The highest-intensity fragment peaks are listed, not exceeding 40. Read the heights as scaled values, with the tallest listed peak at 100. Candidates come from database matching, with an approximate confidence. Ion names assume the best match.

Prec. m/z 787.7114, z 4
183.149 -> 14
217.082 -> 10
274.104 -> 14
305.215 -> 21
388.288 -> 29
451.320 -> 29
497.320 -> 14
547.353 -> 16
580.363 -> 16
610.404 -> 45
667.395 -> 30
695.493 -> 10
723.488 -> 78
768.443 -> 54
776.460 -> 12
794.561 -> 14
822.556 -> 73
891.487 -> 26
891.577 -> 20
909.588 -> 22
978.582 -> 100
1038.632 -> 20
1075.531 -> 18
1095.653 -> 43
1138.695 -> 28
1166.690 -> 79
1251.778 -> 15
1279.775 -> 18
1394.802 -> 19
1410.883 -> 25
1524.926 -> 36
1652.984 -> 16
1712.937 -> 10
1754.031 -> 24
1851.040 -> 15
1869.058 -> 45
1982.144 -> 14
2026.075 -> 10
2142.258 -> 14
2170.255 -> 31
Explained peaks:
ion	m/z
y1 +K[+304.2071]	451.320
y2 +E	580.363
y3 +S	667.395
y4 +T	768.443
y6 +PI	978.582
y7 +K[+304.2071]	1410.883
y8 +N	1524.926
y9 +Q	1652.984
y10 +T	1754.031
y11 +D	1869.058
y12 +I	1982.144
b4	497.320
b5 +I	610.404
b6 +I	723.488
b7 +V	822.556
b8 +S	909.588
b9 +E	1038.632
b10 +G	1095.653
b11 +A	1166.690
b12 +I	1279.775
b13 +D	1394.802
b17	2170.255
y11-H2O	1851.040
b8-H2O	891.577
a6	695.493
a7	794.561
a11	1138.695
a12	1251.778
a17	2142.258
int. SE	217.082
int. SEG	274.104
int. NK[+304.2071]	547.353
int. TQNK[+304.2071]	776.460
tag ion	305.215
Peptide: RLNIIIVSEGAIDTQNK[+304.2071]PITSEK[+304.2071]
ID confidence: 0.99
Mods: a TMTpro tag on K17 and a TMTpro tag on K23 | Molecular formula: C126[13C]14H241N33[15N]4O43 | Explained intensity: 90% | From protein: ATP-dependent 6-phosphofructokinase, platelet type (Pfkp, P47860) | Location: 265-287 | Species: Rattus norvegicus | Precursor neutral mass: 3146.816 Da

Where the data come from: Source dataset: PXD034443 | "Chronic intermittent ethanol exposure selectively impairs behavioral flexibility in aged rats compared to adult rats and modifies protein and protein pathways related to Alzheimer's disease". In terms of species, the sample is from Rattus norvegicus. The protease here was trypsin. The instrument used was Q Exactive HF.